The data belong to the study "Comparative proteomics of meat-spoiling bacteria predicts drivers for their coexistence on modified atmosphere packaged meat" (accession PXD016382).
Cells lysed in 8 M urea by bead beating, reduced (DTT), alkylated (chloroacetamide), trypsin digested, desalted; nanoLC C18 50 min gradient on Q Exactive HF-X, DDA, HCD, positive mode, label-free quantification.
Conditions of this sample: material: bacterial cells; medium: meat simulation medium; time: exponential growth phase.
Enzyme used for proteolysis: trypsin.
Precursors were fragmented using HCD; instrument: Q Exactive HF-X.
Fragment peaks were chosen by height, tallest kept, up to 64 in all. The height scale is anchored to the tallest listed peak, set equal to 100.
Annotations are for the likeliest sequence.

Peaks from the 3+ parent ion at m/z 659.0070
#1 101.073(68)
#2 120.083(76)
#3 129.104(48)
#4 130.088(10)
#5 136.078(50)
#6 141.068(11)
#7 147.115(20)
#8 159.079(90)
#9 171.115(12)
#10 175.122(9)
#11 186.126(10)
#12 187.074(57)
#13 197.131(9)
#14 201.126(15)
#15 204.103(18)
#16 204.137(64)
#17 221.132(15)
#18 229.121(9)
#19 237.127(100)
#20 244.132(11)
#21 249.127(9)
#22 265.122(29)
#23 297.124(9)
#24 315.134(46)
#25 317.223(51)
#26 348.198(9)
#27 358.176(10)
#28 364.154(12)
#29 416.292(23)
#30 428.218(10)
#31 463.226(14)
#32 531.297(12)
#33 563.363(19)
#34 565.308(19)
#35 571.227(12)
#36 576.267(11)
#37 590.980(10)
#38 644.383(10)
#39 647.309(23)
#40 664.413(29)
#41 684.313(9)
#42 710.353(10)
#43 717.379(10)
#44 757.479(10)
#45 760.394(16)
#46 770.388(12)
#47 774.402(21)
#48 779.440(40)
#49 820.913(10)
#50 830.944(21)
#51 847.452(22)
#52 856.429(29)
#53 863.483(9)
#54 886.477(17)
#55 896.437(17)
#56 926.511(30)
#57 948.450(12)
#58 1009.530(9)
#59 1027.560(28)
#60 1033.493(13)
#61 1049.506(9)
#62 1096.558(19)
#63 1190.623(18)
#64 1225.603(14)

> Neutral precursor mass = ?
1973.999 Da, which is the difference m/z − 1.00728 multiplied by 3.

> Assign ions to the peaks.
147.115 is y1, 204.137 is y2, 317.223 is y3, 416.292 is y4, 563.363 is y5, 664.413 is y6, 779.440 is y7, 926.511 is y8, 1027.560 is y9, 1190.623 is y10, 717.379 is y12++, 774.402 is y13++, 830.944 is y14++, 187.074 is b2, 315.134 is b3, 428.218 is b4, 948.450 is b8, 1049.506 is b9, 129.104 is y1-H2O, 130.088 is y1-NH3, 186.126 is y2-H2O, 297.124 is b3-H2O, 159.079 is a2, 171.115 is internal-IG, 221.132 is internal-TF-CO, 244.132 is internal-DK, 249.127 is internal-TF, 348.198 is internal-TFV, 358.176 is internal-NDK, 364.154 is internal-TFD, 463.226 is internal-DTFV, 101.073 is immonium Q, 120.083 is immonium F, 136.078 is immonium Y

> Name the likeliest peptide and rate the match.
DAQLNDKYTFDTFVIGK
Confidence: near certain
Probable second peptide in the scan: TYATSNLESLWDEYKR/3 at m/z 659.33, with 175.122 is y1, 265.122 is b2, 710.353 is y5, 896.437 is y6, 1009.530 is y7, 1096.558 is y8, 1225.603 is y9